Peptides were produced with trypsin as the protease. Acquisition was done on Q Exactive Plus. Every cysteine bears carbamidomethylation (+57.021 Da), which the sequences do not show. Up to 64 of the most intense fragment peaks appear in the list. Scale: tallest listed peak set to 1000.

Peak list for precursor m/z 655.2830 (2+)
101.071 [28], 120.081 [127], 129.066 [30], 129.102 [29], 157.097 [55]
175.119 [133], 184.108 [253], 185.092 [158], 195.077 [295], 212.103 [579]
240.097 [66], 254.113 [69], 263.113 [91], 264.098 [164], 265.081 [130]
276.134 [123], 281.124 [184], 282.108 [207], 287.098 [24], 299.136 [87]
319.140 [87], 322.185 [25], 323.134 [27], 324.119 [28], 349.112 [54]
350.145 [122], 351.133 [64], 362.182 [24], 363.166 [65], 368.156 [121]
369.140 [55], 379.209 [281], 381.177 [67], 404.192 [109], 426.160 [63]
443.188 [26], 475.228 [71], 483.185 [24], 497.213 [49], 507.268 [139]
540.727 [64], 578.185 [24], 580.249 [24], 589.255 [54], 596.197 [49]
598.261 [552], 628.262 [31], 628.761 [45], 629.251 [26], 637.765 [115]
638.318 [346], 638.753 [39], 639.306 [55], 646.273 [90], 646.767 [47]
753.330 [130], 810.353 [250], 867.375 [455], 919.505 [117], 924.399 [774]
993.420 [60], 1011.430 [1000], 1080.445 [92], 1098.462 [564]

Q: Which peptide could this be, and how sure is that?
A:
1. NPSSGGGDMQGFR (prob. 0.99)

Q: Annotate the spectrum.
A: 175.119 -> y1, 322.185 -> y2, 379.209 -> y3, 507.268 -> y4, 753.330 -> y6, 810.353 -> y7, 867.375 -> y8, 924.399 -> y9, 1011.430 -> y10, 1098.462 -> y11, 598.261 -> y12^2+, 212.103 -> b2, 299.136 -> b3, 443.188 -> b5, 362.182 -> y3-NH3, 993.420 -> y10-H2O, 497.213 -> y10-H2O^2+, 1080.445 -> y11-H2O, 540.727 -> y11-H2O^2+, 589.255 -> y12-H2O^2+, 195.077 -> b2-NH3, 281.124 -> b3-H2O, 282.108 -> b3-NH3, 368.156 -> b4-H2O, 369.140 -> b4-NH3, 426.160 -> b5-NH3, 483.185 -> b6-NH3, 184.108 -> a2, 646.273 -> prec-H2O^2+, 646.767 -> prec-NH3^2+, 157.097 -> int. PS-CO, 185.092 -> int. PS, 287.098 -> int. GGGD, 101.071 -> immonium Q, 120.081 -> immonium F

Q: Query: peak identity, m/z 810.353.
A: m/z 810.353 is due to y7, that is, the last 7 residues (GDMQGFR), charge 1+.